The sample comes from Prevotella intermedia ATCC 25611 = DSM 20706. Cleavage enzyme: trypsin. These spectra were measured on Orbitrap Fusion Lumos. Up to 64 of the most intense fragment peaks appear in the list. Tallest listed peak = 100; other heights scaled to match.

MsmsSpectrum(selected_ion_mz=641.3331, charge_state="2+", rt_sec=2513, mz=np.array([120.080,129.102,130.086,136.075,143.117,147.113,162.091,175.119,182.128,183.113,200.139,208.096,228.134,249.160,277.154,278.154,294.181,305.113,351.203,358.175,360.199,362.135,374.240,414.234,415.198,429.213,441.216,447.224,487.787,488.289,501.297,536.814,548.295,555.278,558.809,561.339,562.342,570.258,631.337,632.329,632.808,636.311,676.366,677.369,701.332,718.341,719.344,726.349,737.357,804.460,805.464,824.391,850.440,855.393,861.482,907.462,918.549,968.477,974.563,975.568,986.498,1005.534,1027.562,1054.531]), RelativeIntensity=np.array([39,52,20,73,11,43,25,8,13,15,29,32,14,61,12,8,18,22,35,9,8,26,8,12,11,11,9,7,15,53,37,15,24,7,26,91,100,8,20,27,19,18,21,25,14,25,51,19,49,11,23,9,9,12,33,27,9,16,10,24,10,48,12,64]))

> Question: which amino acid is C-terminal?
The residue is arginine (R).

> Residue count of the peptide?
Peptide length = 11 residues.

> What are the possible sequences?
QVFGITFEQGR
Assignment confidence: very strong
Next best: n/a

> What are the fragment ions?
120.080,imm(F)
175.119,y(1)
200.139,a(2)
228.134,b(2)
358.175,b(3)-NH3
360.199,y(3)
415.198,b(4)-NH3
632.329,p-H2O++
636.311,y(5)
719.344,y(6)-H2O
737.357,y(6)
850.440,y(7)
907.462,y(8)
1054.531,y(9)

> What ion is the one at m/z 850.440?
The peak at m/z 850.440 comes from y(7), that is, the last 7 residues (ITFEQGR), charge 1+.

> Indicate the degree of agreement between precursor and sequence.
Computed m/z 641.3329, giving +0.2 ppm error.